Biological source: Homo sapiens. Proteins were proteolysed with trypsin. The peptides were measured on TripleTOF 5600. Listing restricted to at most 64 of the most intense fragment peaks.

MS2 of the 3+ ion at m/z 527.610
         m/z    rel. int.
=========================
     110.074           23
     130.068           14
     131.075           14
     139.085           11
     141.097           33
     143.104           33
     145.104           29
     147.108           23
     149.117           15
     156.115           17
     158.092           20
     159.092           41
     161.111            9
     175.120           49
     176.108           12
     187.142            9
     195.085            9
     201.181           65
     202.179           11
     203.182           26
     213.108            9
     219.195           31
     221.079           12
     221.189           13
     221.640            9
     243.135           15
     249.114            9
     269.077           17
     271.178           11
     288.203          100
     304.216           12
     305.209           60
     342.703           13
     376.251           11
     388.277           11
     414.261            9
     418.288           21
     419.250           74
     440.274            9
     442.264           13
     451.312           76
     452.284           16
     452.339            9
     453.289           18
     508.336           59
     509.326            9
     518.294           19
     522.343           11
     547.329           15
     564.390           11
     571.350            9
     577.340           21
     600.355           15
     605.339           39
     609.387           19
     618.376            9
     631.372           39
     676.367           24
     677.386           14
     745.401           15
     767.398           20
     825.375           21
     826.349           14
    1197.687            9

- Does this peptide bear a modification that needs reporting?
  Yes. Reportable: an iTRAQ 8-plex tag on the N-terminus, methylthio (MMTS) blocking on C4 and an iTRAQ 8-plex tag on K8.

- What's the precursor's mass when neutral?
  (m/z − 1.00728) × 3 = 1579.808 Da.

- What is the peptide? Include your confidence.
  [iTRAQ8plex]-NWAC[Methylthio]FTGK[iTRAQ8plex] [0.99]

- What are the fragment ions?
    159.092 imm. W
  305.209 whole tag
  419.250 b1
  451.312 y1
  508.336 y2
  577.340 a2
  605.339 b2
  609.387 y3
  676.367 b3
  825.375 b4

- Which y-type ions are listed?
  y1, y2 and y3.

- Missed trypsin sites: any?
  Count: 0.

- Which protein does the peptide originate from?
  Dipeptidyl peptidase 1 (CTSC, P53634), residues 133 to 140.